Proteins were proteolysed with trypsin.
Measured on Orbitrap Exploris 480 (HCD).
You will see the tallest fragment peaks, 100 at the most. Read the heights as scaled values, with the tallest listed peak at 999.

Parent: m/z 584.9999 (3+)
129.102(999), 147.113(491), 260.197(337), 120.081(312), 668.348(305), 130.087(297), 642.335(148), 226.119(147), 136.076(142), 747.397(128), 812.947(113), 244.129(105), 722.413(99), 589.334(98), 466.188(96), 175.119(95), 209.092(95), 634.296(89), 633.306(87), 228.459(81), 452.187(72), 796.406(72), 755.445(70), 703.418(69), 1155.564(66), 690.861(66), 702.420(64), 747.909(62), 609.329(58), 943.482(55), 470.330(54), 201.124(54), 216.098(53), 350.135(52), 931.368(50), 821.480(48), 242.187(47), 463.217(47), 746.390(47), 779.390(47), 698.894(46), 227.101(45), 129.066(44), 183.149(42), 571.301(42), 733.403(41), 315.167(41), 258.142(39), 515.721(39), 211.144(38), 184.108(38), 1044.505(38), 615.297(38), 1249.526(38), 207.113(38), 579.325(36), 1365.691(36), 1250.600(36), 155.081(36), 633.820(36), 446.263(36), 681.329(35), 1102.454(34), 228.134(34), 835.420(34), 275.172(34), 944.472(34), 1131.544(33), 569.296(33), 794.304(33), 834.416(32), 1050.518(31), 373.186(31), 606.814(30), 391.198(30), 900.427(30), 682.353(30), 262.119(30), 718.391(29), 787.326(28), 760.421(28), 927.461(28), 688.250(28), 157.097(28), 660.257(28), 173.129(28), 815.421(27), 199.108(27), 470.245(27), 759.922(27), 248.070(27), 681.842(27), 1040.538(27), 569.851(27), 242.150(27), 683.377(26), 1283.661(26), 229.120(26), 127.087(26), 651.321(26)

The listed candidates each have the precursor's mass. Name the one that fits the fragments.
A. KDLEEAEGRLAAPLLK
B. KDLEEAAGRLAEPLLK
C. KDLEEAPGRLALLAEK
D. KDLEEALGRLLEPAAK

KDLEEAEGRLAAPLLK, option A. Match counts for b and y ions: 15 for A, 13 for B, 7 for C and 8 for D.

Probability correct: 99%
Fragment ions: 129.102 -> y1-H2O, 130.087 -> y1-NH3, 147.113 -> y1, 226.119 -> b2-H2O, 227.101 -> b2-NH3, 242.187 -> y2-H2O, 244.129 -> b2, 260.197 -> y2, 470.330 -> y4, 569.851 -> y11++, 571.301 -> b10++, 579.325 -> precursor-NH3+++, 606.814 -> b11++, 615.297 -> b5, 633.820 -> b12-NH3++, 642.335 -> b12++, 682.353 -> b13-NH3++, 690.861 -> b13++, 698.894 -> y13++, 747.397 -> b14++, 755.445 -> y14++, 812.947 -> y15++, 1283.661 -> b12
Likely also present: AGVSGCFSTFQPTTGHR/3 at m/z 584.94, with 129.066 -> b2, 175.119 -> y1, 228.134 -> b3, 315.167 -> b4, 470.245 -> y4, 668.348 -> y6, 796.406 -> y7